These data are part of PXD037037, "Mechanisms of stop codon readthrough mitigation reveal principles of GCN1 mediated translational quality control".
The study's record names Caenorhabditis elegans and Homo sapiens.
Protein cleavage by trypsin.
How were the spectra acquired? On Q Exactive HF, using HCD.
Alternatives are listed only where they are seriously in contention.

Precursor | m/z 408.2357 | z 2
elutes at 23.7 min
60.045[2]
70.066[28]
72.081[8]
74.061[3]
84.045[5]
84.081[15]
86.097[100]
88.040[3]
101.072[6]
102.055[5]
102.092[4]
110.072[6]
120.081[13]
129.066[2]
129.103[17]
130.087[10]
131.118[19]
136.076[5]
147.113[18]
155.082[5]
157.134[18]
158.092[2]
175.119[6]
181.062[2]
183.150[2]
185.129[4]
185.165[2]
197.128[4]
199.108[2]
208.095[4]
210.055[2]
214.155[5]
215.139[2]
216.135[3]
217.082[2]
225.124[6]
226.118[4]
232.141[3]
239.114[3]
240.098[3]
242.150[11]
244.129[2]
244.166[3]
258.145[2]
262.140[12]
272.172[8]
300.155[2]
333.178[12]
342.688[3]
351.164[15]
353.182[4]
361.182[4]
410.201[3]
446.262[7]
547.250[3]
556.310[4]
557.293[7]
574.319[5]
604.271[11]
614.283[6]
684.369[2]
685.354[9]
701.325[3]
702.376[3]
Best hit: LQQLADK
ID confidence: 0.75
Runners-up: IQQLADK (0.20)
Matched peaks, taking the likeliest candidate:
60.045[2] [?]
70.066[28] [?]
72.081[8] [?]
74.061[3] [?]
84.045[5] [imm. Q-NH3]
84.081[15] [imm. K-NH3]
86.097[100] [imm. L/I]
88.040[3] [imm. D]
101.072[6] [imm. Q]
102.055[5] [?]
102.092[4] [?]
110.072[6] [?]
120.081[13] [?]
129.066[2] [?]
129.103[17] [y1-H2O]
130.087[10] [y1-NH3]
131.118[19] [?]
136.076[5] [?]
147.113[18] [y1]
155.082[5] [?]
157.134[18] [LA-CO internal]
158.092[2] [?]
175.119[6] [?]
181.062[2] [?]
183.150[2] [?]
185.129[4] [LA internal]
185.165[2] [?]
197.128[4] [?]
199.108[2] [?]
208.095[4] [?]
210.055[2] [?]
214.155[5] [a2]
215.139[2] [?]
216.135[3] [?]
217.082[2] [?]
225.124[6] [b2-NH3]
226.118[4] [?]
232.141[3] [?]
239.114[3] [?]
240.098[3] [?]
242.150[11] [b2]
244.129[2] [y2-H2O]
244.166[3] [?]
258.145[2] [?]
262.140[12] [y2]
272.172[8] [?]
300.155[2] [LAD internal]
333.178[12] [y3]
342.688[3] [y6-H2O++]
351.164[15] [?]
353.182[4] [b3-NH3]
361.182[4] [?]
410.201[3] [?]
446.262[7] [y4]
547.250[3] [?]
556.310[4] [y5-H2O]
557.293[7] [y5-NH3]
574.319[5] [y5]
604.271[11] [?]
614.283[6] [?]
684.369[2] [y6-H2O]
685.354[9] [y6-NH3]
701.325[3] [?]
702.376[3] [y6]